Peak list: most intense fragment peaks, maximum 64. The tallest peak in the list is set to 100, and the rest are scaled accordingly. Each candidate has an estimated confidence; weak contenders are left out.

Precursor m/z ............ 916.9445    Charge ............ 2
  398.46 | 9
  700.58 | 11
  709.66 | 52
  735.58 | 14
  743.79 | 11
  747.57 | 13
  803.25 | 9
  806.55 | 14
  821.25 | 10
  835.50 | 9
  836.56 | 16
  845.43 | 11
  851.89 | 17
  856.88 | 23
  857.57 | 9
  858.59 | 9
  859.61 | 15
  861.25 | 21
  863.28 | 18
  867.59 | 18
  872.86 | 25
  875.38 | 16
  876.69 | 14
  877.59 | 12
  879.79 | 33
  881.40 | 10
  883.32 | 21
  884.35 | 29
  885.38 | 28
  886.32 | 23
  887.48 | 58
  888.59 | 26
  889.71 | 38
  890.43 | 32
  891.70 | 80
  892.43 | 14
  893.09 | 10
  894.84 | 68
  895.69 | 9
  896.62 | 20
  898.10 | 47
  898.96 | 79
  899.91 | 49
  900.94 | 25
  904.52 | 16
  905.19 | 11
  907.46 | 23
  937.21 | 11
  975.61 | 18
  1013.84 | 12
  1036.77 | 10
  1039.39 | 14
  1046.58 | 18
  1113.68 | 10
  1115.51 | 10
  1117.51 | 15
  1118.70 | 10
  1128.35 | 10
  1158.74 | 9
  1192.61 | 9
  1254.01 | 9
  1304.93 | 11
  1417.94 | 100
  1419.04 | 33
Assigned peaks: 821.25 y7 | 975.61 y9 +PG | 1417.94 y14 | 709.66 y14++ | 881.40 y18++ | 858.59 b10 | 1419.04 y14 iso1
Candidates, best first: {"ATGSVPSGNSPGNTTWTAK": "60%"}

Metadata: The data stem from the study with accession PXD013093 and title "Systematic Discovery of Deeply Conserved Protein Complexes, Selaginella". Material from Selaginella moellendorffii was analysed. Conditions of this sample: run type: fraction series; material: green tissue; extract: native protein extract, size exclusion chromatography; fraction: SEC fraction 12. The peptides come from proteins digested with trypsin. Acquisition was done on Orbitrap Fusion Lumos. MS2 resolution: low (0.5 m/z tolerance).